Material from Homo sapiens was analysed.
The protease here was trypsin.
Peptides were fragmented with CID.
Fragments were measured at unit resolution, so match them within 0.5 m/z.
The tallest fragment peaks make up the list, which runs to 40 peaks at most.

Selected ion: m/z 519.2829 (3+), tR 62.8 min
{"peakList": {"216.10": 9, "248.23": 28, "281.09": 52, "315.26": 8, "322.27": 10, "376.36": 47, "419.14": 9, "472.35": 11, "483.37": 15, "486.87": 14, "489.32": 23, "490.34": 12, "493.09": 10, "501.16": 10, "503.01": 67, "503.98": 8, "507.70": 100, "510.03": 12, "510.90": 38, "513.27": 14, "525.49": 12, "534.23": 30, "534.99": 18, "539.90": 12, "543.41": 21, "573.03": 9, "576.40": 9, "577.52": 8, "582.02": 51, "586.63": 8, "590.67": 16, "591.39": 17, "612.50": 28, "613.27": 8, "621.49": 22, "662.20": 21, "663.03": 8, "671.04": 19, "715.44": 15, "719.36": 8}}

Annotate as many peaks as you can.
376.36 y1 +K(tmt), 489.32 y2 +L, 576.40 y3 +S, 483.37 y6(2+) +QM(ox)N, 539.90 y7(2+) +L, 621.49 y8(2+) +Y, 315.26 b3 +NSL, 591.39 b5 +YL, 719.36 b6 +Q, 534.23 b9(2+) +M(ox)NS, 472.35 y2-17, 525.49 b9-18(2+), 582.02 b10-18(2+)

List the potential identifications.
NSLYLQM(ox)NSLK(tmt)
Assignment confidence: 0.99

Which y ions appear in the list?
y1, y2, y3, y6, y7 and y8.